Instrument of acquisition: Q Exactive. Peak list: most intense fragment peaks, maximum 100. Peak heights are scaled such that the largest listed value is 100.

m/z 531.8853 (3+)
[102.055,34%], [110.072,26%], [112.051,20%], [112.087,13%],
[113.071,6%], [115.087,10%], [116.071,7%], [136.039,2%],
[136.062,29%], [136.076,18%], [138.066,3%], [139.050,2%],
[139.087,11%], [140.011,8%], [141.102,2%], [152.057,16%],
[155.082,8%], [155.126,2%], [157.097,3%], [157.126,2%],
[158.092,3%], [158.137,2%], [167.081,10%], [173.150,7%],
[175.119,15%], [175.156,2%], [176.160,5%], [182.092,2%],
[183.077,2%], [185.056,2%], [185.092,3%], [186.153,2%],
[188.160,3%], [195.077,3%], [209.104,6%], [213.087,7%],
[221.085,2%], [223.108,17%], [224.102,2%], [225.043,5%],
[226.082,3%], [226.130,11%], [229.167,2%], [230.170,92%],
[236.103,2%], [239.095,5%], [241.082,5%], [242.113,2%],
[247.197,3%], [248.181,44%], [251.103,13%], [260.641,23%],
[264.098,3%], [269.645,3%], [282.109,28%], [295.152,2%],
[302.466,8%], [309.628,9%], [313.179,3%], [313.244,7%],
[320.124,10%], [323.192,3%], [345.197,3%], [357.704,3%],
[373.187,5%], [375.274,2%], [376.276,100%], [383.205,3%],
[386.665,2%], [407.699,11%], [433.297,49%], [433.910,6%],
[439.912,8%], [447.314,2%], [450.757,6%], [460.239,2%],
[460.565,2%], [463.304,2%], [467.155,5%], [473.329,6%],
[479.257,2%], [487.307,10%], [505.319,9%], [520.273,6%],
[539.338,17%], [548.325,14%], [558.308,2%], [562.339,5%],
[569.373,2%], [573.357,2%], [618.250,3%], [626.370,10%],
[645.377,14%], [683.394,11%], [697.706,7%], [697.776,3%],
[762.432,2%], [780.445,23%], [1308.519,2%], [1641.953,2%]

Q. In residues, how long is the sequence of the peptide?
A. The peptide has 8 residues.

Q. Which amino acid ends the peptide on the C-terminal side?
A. Residue: lysine (K).

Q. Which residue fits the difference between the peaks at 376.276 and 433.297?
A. Taking the difference yields 57.021, in agreement with glycine (G), residue mass 57.021.

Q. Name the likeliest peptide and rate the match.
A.
  (tmt)-T(ph)C(cam)T(ph)VT(ph)EGK(tmt) (near certain)

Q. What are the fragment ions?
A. 102.06: immonium E, 230.17: intact tag, 323.19: y4-98(2+), 376.28: y1, 383.21: a1, 433.30: y2, 562.34: y3, 645.38: y4-98

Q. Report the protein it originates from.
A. Obscurin (OBSCN, Q5VST9), residues 246 to 253.

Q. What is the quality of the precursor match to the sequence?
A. The calculated m/z equals 531.8861; accordingly, the error equals -1.5 ppm.